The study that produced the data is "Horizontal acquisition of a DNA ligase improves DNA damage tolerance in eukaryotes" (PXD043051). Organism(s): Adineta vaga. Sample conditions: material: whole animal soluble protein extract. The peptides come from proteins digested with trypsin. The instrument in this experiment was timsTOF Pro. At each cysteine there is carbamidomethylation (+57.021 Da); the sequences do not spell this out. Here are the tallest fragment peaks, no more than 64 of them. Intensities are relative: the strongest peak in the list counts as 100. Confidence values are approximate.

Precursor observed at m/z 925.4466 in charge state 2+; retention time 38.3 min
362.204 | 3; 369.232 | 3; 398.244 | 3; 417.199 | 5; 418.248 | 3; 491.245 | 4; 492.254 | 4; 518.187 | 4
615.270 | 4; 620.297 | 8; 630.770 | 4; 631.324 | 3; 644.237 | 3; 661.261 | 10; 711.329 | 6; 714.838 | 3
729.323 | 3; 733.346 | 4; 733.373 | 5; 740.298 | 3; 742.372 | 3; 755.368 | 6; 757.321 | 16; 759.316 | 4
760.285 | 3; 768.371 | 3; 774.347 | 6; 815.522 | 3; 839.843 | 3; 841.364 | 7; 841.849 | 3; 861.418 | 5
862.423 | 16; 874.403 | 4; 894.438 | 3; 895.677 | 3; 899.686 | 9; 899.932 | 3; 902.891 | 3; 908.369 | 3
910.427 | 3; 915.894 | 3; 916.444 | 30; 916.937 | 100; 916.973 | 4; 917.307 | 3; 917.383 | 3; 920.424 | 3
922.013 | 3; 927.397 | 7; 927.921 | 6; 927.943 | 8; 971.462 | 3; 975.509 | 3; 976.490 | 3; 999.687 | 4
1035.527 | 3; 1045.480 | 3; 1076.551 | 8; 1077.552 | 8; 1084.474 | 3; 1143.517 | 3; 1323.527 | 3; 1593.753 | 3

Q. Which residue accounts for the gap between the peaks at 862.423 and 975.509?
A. Gap: 113.086 | Match: leucine or isoleucine (L/I) | Residue mass: 113.084

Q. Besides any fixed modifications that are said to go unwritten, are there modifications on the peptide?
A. No reportable modification.

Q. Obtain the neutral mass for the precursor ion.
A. Subtract 1.00728 from the m/z and multiply the result by 2: 1848.879 Da.

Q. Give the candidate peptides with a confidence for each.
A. QKCEDITIELEESQK
Reliability: 0.99

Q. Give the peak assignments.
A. y3 at 362.204, b3 at 417.199, y4 at 491.245, y5 at 620.297, b5-NH3 at 644.237, b5 at 661.261, y6 at 733.373, b6-NH3 at 757.321, b6 at 774.347, y14^2 at 861.418, y7 at 862.423, parent-H2O^2 at 916.444, parent-NH3^2 at 916.937, b8-NH3 at 971.462, y8 at 975.509, y9 at 1076.551, y9 13C at 1077.552, y13 at 1593.753

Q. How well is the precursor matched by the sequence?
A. Theory gives m/z 925.4460; the error is then +0.6 ppm.

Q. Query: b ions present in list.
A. b3, b5 and b6.